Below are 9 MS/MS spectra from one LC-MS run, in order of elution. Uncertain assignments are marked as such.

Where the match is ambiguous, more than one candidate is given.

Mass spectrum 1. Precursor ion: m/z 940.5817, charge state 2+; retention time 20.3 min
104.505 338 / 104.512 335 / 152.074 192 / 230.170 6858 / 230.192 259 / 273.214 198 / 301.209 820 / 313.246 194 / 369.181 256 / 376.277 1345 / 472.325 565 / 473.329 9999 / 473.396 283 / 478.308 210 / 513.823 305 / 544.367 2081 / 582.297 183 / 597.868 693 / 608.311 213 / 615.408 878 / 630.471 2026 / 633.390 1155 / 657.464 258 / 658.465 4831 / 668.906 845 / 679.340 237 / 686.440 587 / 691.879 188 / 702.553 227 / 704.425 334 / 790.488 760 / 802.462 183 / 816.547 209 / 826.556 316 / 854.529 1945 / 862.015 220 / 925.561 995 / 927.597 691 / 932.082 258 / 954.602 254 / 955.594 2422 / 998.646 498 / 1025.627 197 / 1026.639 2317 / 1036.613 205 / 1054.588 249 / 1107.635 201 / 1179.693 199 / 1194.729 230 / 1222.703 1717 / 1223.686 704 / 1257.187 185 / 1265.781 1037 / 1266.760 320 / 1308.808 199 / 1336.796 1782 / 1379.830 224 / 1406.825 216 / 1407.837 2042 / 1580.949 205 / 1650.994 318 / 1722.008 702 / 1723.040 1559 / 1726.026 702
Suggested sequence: [TMT6plex]-AK[TMT6plex]PAEAPAAAAPK[TMT6plex]
Est. probability: 99%
Modifications: a TMT 6/10/11-plex tag on the N-terminus, a TMT 6/10/11-plex tag on K2 and a TMT 6/10/11-plex tag on K13; Formula: C77[13C]12H149N18[15N]3O22; Mass error: -0.6 ppm; Protein's organism: Homo sapiens; Precursor neutral mass: 1879.149 Da; Order not fixed by the main ion series: P3-A4, P7-A8
Interpreted peaks:
230.170	whole tag
273.214	a1
301.209	b1
369.181	int PAEA
376.277	y1
473.329	y2
513.823	b6^2+
544.367	y3
597.868	b8^2+
615.408	y4
630.471	a2
633.390	b9^2+
658.465	b2
668.906	b10^2+
686.440	y5
704.425	b11^2+
790.488	y12^2+
826.556	b4
854.529	y7
925.561	y8
932.082	p-NH3^2+
955.594	b5
998.646	a6
1026.639	b6
1036.613	y9-H2O
1107.635	y10-H2O
1194.729	b8
1222.703	y11
1265.781	b9
1308.808	a10
1336.796	b10
1407.837	b11

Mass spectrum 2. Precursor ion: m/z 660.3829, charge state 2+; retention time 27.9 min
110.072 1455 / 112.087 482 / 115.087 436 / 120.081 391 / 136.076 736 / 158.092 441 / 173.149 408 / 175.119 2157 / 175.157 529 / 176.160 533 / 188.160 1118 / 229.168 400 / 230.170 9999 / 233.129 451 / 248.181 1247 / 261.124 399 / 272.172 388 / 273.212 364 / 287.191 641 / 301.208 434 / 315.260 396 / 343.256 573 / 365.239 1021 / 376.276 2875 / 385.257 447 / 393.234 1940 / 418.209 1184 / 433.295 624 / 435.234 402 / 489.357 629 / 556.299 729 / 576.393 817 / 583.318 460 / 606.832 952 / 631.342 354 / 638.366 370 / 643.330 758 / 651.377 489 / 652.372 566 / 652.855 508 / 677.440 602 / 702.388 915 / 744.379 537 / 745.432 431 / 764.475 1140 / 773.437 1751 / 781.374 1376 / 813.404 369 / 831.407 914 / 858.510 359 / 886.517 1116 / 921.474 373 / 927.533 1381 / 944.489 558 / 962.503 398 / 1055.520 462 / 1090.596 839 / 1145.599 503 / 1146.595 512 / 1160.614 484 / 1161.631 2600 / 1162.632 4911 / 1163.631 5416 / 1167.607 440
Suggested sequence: [TMT6plex]-YYSTSLK[TMT6plex]
Est. probability: 99%
Modifications: a TMT 6/10/11-plex tag on the N-terminus and a TMT 6/10/11-plex tag on K7; Formula: C56[13C]8H100N10[15N]2O17; Mass error: -2.0 ppm; Protein's organism: Homo sapiens; Precursor neutral mass: 1318.751 Da; Order not fixed by the main ion series: none
Interpreted peaks:
136.076	imm(Y)
230.170	whole tag
365.239	a1
376.276	y1
393.234	b1
489.357	y2
556.299	b2
576.393	y3
643.330	b3
651.377	p-H2O^2+
677.440	y4
744.379	b4
764.475	y5
813.404	b5-H2O
831.407	b5
927.533	y6
944.489	b6

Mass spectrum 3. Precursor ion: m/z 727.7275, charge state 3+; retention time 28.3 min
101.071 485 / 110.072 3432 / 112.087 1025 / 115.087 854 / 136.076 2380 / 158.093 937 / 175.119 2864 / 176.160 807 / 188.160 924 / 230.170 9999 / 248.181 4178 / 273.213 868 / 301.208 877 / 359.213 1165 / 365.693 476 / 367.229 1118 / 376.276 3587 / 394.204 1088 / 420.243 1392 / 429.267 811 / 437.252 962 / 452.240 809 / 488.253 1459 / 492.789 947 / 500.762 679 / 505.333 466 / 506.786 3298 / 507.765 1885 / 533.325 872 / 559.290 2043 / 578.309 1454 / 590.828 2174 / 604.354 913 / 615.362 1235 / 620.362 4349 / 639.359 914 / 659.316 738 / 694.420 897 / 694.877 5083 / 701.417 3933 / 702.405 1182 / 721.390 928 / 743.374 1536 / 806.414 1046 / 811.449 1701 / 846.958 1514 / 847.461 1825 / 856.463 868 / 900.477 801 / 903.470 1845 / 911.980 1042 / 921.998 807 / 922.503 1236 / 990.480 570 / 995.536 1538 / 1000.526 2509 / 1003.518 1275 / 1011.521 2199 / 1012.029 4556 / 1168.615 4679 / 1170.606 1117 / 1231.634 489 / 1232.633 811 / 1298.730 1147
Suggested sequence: none found
Precursor neutral mass: 2180.161 Da

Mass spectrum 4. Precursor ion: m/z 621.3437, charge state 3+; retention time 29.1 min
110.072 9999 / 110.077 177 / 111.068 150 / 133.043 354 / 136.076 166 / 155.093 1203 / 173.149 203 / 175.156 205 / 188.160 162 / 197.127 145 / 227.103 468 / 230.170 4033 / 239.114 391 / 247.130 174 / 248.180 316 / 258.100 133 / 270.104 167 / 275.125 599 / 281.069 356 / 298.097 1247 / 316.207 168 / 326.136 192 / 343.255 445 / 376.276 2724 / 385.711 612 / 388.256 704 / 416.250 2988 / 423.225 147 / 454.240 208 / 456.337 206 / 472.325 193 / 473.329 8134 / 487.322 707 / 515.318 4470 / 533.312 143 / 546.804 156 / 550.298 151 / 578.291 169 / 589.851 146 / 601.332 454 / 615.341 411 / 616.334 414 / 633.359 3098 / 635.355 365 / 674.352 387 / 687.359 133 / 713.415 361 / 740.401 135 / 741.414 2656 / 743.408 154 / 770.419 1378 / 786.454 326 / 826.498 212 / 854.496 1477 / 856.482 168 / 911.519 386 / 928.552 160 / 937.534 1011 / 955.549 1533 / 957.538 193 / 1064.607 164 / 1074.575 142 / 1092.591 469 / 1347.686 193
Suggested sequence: [TMT6plex]-WVPEITHHC[Carbamidomethyl]PK[TMT6plex]
Est. probability: 99%
Modifications: a TMT 6/10/11-plex tag on the N-terminus, carbamidomethylation on C9 and a TMT 6/10/11-plex tag on K11; Formula: C80[13C]8H134N20[15N]2O20S; Mass error: +1.0 ppm; Protein's organism: Homo sapiens; Precursor neutral mass: 1861.009 Da; Order not fixed by the main ion series: P3-E4
Interpreted peaks:
110.072	imm(H)
133.043	imm(C(cam))
197.127	int VP
227.103	int PE
230.170	whole tag
239.114	int TH
247.130	int HH-CO
270.104	int HC[Carbamidomethyl]-CO
275.125	int HH
298.097	int HC[Carbamidomethyl]
376.276	y1
385.711	y4^2+
388.256	a1
416.250	b1
454.240	y5^2+
473.329	y2
487.322	a2
515.318	b2
546.804	b7^2+
578.291	int PEITH
615.341	b8^2+
616.334	y3-NH3
633.359	y3
674.352	y9^2+
713.415	a4
741.414	b4
770.419	y4
826.498	a5
854.496	b5
937.534	b6-H2O
955.549	b6
1064.607	a7
1092.591	b7
1347.686	y9

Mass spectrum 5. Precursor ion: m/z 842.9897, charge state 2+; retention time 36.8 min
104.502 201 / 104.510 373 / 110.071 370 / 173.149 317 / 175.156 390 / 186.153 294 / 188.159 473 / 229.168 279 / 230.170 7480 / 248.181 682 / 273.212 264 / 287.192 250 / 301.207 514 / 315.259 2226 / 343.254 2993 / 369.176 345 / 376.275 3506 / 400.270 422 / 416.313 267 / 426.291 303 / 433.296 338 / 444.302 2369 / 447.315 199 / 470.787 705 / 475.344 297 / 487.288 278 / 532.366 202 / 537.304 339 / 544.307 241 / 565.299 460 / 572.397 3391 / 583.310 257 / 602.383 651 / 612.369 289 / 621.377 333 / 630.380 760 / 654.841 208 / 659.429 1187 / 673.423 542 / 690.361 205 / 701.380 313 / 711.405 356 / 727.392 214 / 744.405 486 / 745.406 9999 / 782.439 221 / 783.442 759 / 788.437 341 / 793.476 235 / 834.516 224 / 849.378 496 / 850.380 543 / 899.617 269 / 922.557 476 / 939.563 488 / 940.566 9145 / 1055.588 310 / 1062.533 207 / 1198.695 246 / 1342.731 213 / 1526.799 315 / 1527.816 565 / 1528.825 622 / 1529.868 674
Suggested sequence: [TMT6plex]-ITWDPPSSPVK[TMT6plex]
Est. probability: 99%
Modifications: a TMT 6/10/11-plex tag on the N-terminus and a TMT 6/10/11-plex tag on K11; Formula: C73[13C]8H127N15[15N]2O21; Mass error: +2.8 ppm; Protein's organism: Homo sapiens; Precursor neutral mass: 1683.965 Da; Order not fixed by the main ion series: P5-S7
Interpreted peaks:
230.170	whole tag
315.259	a1
343.254	b1
369.176	int PPSS
376.275	y1
426.291	b2-H2O
444.302	b2
470.787	y7^2+
475.344	y2
565.299	int PPSSPV
572.397	y3
602.383	a3
612.369	b3-H2O
630.380	b3
659.429	y4
727.392	b4-H2O
745.406	b4
922.557	y7-H2O
940.566	y7
1055.588	y8
1342.731	y10

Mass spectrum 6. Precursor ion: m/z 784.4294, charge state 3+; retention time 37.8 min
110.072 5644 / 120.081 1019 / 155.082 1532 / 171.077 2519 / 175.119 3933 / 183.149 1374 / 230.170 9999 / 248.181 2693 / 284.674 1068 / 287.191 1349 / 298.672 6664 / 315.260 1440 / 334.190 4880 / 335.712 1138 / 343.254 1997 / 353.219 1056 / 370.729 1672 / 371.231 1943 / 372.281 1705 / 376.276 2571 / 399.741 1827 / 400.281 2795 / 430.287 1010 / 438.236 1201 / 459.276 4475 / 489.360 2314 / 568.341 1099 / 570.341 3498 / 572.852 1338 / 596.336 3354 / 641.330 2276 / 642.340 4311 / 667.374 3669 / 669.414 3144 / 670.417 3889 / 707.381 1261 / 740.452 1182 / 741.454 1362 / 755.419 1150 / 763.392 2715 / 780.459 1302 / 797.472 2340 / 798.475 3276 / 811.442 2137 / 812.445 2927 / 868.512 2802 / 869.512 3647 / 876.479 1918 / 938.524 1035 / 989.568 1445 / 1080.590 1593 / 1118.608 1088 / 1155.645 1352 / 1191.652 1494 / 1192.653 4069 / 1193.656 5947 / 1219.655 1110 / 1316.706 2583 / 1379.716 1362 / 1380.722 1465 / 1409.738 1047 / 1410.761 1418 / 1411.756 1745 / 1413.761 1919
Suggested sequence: [TMT6plex]-ASAHAITGPPTELITSEVTAR
Est. probability: 99%
Modifications: a TMT 6/10/11-plex tag on the N-terminus; Formula: C99[13C]4H172N27[15N]O34; Mass error: -1.3 ppm; Protein's organism: Homo sapiens; Precursor neutral mass: 2350.266 Da; Order not fixed by the main ion series: A1-A3, T7-G8, T15-A20
Interpreted peaks:
110.072	imm(H)
175.119	y1
230.170	whole tag
298.672	b4^2+
334.190	b5^2+
459.276	b3
568.341	a4
596.336	b4
667.374	b5
707.381	y13^2+
763.392	y7
780.459	b6
876.479	y8
938.524	b8
989.568	y9
1118.608	y10
1219.655	y11
1316.706	y12
1413.761	y13

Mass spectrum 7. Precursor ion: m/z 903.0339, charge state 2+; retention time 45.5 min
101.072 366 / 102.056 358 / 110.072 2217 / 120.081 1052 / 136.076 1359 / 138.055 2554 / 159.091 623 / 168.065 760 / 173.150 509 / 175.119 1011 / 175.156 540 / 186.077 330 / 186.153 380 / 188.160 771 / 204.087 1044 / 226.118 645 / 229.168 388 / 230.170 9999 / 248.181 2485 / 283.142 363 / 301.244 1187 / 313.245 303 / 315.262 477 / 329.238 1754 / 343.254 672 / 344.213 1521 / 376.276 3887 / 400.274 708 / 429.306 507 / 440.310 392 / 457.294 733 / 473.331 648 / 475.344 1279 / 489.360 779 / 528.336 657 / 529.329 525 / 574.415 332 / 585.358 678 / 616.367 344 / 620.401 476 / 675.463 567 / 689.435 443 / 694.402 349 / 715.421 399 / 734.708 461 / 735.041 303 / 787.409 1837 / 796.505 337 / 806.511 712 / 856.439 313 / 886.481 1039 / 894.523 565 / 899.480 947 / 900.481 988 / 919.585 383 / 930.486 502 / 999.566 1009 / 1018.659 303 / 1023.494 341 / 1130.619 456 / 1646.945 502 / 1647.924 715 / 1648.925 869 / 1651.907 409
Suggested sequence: [TMT6plex]-NLQSDVLMTVVK[TMT6plex]
Est. probability: 99%
Modifications: a TMT 6/10/11-plex tag on the N-terminus and a TMT 6/10/11-plex tag on K12; Formula: C74[13C]8H143N17[15N]2O23S; Mass error: -0.1 ppm; Protein's organism: Homo sapiens; Precursor neutral mass: 1804.053 Da; Order not fixed by the main ion series: S4-D5
Interpreted peaks:
101.072	imm(Q)
230.170	whole tag
344.213	b1
376.276	y1
429.306	a2
457.294	b2
475.344	y2
574.415	y3
585.358	b3
675.463	y4
787.409	b5
806.511	y5
886.481	b6
894.523	p-NH3^2+
919.585	y6
999.566	b7
1018.659	y7
1130.619	b8

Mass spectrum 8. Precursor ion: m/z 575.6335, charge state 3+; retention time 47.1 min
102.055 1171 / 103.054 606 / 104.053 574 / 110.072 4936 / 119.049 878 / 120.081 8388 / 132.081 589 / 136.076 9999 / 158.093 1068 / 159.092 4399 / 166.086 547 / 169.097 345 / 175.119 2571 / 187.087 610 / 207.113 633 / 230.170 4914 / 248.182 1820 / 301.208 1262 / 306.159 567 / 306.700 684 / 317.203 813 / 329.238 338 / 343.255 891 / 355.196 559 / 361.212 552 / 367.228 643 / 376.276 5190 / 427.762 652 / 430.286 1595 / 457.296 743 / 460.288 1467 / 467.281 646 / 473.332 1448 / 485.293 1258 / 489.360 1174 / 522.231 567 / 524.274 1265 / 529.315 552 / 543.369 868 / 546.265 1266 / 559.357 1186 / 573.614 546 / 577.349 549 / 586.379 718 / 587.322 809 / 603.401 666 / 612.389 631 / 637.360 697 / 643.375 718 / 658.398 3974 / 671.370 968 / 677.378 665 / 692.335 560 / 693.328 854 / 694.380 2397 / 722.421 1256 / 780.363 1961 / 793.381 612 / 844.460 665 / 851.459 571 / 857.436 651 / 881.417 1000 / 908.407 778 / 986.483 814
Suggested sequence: [TMT6plex]-SILDWTSFNQER
Est. probability: 99%
Modifications: a TMT 6/10/11-plex tag on the N-terminus; Formula: C74[13C]4H118N19[15N]O24; Mass error: +3.1 ppm; Protein's organism: Homo sapiens; Precursor neutral mass: 1723.879 Da; Order not fixed by the main ion series: N9-E11
Interpreted peaks:
102.055	imm(E)
120.081	imm(F)
158.093	y1-NH3
159.092	imm(W)
175.119	y1
230.170	whole tag
317.203	b1
430.286	b2
543.369	b3
546.265	y4
658.398	b4
693.328	y5
780.363	y6
881.417	y7
Likely co-fragmented peptide: [TMT6plex]-APSWFDTGLSEMR [z=3] - y2 306.159, b3 485.293, y4 522.231, b4 671.370, y6 692.335, y7 793.381

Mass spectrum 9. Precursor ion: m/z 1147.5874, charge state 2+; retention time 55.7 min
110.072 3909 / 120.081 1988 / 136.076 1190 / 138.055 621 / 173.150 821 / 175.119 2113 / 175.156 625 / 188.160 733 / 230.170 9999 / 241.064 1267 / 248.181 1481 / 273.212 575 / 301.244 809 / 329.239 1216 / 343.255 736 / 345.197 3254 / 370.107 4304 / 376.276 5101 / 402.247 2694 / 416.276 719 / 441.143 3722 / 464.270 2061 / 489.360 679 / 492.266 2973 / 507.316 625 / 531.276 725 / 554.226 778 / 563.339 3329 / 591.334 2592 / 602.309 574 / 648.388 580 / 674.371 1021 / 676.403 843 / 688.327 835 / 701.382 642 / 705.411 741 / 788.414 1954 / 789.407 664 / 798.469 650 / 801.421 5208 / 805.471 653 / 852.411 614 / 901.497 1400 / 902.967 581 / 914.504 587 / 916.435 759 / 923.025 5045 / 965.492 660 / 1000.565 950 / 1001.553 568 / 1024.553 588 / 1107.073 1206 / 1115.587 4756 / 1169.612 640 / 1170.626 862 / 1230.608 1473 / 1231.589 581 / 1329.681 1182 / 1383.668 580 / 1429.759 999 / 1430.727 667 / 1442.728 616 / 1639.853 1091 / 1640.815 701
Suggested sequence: [TMT6plex]-DFVM[Oxidation]NLVNSLDIGNDNIR
Est. probability: 99%
Modifications: a TMT 6/10/11-plex tag on the N-terminus and oxidation on M4; Formula: C95[13C]4H161N26[15N]O33S; Mass error: +1.2 ppm; Protein's organism: Homo sapiens; Precursor neutral mass: 2293.160 Da; Order not fixed by the main ion series: M4-N5, N8-D11, I12-D15, N16-I17
Interpreted peaks:
120.081	imm(F)
175.119	y1
230.170	whole tag
345.197	b1
402.247	y3
464.270	a2
492.266	b2
563.339	a3
591.334	b3
674.371	b4-CH4SO
788.414	b5-CH4SO
801.421	y7
852.411	b5
901.497	b6-CH4SO
965.492	b6
1000.565	b7-CH4SO
1115.587	p-CH4SO^2+
1230.608	y11
1329.681	y12
1429.759	b11-CH4SO

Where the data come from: The specimen is from Homo sapiens. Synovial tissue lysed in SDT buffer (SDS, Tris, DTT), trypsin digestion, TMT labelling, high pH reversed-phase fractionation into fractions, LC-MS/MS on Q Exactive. Conditions of this sample: run type: fraction series; material: synovial tissue; mixed groups: rheumatoid arthritis pools and osteoarthritis pools; extract: high pH reversed-phase peptide fraction. The digest was prepared with trypsin. Acquired on Q Exactive with HCD.